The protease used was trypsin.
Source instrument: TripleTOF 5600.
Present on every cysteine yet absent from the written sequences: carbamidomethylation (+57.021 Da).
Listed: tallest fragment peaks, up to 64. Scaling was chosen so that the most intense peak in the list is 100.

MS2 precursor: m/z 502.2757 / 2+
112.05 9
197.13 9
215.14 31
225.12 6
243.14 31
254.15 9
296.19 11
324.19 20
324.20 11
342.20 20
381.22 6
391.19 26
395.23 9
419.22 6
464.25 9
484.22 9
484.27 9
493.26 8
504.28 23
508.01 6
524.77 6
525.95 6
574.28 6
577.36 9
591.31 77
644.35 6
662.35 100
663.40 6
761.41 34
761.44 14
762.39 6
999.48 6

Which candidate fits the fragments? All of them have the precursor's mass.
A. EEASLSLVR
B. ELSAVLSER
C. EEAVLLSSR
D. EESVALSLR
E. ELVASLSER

E
Matching the b and y ions to the spectrum gives 0 for A, 5 for B, 0 for C, 0 for D and 8 for E.

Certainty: 99%
Peak identities:
ion	m/z
a2	215.14
b2-H2O	225.12
b2	243.14
b3-H2O	324.19
b3	342.20
y7^2	381.22
y3	391.19
b4-H2O	395.23
prec-H2O^2	493.26
y4	504.28
y5-NH3	574.28
y5	591.31
y6	662.35
y7	761.41